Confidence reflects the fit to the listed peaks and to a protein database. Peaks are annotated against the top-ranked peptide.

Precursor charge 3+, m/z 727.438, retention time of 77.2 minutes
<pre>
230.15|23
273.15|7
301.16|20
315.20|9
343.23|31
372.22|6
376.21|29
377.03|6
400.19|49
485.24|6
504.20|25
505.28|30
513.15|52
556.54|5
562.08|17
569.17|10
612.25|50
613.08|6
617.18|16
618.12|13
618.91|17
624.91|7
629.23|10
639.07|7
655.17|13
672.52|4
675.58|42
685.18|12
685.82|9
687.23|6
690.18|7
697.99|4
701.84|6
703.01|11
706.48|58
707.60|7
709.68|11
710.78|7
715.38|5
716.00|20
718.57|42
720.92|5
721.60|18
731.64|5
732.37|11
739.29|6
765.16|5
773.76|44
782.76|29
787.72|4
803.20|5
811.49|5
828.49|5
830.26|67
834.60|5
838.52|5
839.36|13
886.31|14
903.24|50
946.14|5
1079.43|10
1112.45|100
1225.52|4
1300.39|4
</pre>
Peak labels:
273.15: a1
301.16: b1
372.22: a2
376.21: y1
377.03: y1 13C
400.19: b2
504.20: y2
505.28: b7²⁺
562.08: b8²⁺
675.58: b10²⁺
718.57: y4
721.60: parent-H2O³⁺
732.37: b11²⁺
782.76: b12²⁺
839.36: b13²⁺
903.24: b14²⁺
Leading candidate: (+229.16)-AVQHC(+57.02)LALLNLTLQK(+229.16)
Conf.: secure, 99%
Modified residues: a TMT 6/10/11-plex tag on the N-terminus, carbamidomethylation on C5 and a TMT 6/10/11-plex tag on K15; Monoisotopic mass: 2179.2917 Da; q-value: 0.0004; Species: Mus musculus; Measured neutral mass: 2179.292 Da; Order taken from the database: Q3-A7, L9-N10

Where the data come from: Species sampled: Mus musculus. Enzyme used for proteolysis: trypsin. Ions fragmented via CID. Fragment m/z values are accurate only to about 0.5.